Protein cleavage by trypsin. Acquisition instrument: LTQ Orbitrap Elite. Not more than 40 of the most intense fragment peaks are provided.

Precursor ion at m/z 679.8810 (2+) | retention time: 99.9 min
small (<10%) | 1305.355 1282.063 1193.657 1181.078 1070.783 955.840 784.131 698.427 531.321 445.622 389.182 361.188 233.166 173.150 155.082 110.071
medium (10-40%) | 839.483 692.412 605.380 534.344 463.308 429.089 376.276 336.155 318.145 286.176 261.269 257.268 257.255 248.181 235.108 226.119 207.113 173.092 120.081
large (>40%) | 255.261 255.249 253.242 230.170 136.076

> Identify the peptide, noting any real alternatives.
YATALFSAASK(+229.16)
Estimated probability: 99%

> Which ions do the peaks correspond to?
m/z 136.076: imm(Y)
m/z 230.170: tag ion
m/z 463.308: y2
m/z 692.412: y5
m/z 235.108: b2
m/z 207.113: a2
m/z 318.145: b3-H2O
m/z 534.344: y3
m/z 336.155: b3
m/z 605.380: y4
m/z 839.483: y6
m/z 376.276: y1
m/z 120.081: imm(F)
m/z 173.092: internal AT
m/z 286.176: internal TAL
m/z 389.182: b4-H2O
m/z 155.082: internal AT-H2O

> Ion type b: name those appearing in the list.
b2 and b3.

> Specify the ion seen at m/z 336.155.
You are looking at b3 at m/z 336.155, which corresponds to the first 3 residues (YAT), charge 1+.